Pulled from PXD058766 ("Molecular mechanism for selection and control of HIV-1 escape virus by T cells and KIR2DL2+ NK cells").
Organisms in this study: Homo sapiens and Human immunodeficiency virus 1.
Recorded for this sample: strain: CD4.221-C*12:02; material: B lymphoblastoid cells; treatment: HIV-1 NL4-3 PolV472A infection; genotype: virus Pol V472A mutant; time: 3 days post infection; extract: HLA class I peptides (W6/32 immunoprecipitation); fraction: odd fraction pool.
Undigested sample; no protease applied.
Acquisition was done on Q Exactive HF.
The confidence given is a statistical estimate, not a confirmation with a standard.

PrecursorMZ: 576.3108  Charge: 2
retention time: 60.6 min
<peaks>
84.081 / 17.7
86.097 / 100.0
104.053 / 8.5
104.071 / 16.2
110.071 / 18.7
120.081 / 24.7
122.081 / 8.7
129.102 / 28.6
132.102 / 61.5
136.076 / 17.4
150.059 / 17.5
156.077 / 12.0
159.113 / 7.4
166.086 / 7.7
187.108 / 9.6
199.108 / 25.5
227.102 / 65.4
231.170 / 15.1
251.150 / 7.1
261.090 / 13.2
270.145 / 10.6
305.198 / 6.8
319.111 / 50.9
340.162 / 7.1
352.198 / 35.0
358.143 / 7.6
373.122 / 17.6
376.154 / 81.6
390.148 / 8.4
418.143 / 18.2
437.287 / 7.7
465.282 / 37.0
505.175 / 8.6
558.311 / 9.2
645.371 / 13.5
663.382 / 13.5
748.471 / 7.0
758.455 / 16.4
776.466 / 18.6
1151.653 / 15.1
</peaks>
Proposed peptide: ITHLPTIPEM (99%)
PTMs: none
Intensity explained: 57%
Protein match: Cyclin-G1 (CCNG1, P51959)
Protein's organism: Homo sapiens
Observed mass: 1150.607 Da
Marked peaks:
86.097  immonium L/I
104.053  immonium M
110.071  immonium H
150.059  y1
199.108  internal PT
227.102  internal PE
251.150  internal HL
261.090  y2-18
352.198  b3
358.143  y3-18
376.154  y3
437.287  a4
465.282  b4
645.371  b6-18
663.382  b6
748.471  a7
758.455  b7-18
776.466  b7